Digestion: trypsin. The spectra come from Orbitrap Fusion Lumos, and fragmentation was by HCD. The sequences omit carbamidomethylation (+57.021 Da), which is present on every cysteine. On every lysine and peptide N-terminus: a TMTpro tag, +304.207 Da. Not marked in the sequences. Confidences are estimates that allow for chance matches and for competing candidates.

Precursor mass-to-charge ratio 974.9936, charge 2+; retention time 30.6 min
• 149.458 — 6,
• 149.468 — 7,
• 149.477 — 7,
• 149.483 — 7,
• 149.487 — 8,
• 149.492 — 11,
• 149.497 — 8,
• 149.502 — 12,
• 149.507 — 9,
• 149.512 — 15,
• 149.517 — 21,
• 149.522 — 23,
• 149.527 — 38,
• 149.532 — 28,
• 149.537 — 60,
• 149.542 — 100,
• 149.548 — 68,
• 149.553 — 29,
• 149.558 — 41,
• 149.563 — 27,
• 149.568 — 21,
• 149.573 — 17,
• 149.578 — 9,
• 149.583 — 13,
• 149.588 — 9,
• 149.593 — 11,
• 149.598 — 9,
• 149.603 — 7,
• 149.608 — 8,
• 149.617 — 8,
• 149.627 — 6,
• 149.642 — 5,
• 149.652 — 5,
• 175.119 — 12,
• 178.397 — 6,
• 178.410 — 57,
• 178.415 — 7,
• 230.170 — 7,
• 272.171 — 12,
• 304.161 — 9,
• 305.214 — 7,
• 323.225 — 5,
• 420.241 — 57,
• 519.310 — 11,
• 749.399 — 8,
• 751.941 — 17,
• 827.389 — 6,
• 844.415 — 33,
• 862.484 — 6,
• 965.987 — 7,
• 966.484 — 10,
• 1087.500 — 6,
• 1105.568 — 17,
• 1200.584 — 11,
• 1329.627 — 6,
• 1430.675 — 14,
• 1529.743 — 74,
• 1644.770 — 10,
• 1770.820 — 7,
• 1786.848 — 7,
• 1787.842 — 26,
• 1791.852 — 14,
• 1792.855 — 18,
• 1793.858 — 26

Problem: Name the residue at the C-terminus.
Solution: It is arginine (R).

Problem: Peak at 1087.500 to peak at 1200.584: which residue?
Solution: For a gap of 113.084, the match is leucine or isoleucine (L/I), with residue mass 113.084.

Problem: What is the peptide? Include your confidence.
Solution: N[+0.9840]VTELNEPLSNEER, confident, 99%

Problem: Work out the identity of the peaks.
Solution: y13 = 1529.743 | b1 = 420.241 | y7 = 844.415 | b7 = 1105.568 | y12 = 1430.675 | y1 = 175.119 | b2 = 519.310 | y10 = 1200.584 | prec-NH3^2 = 966.484 | y2 = 304.161 | b4 = 749.399 | prec-H2O^2 = 965.987 | intact tag = 305.214 | y9 = 1087.500 | b5 = 862.484 | y7-NH3 = 827.389 | y11 = 1329.627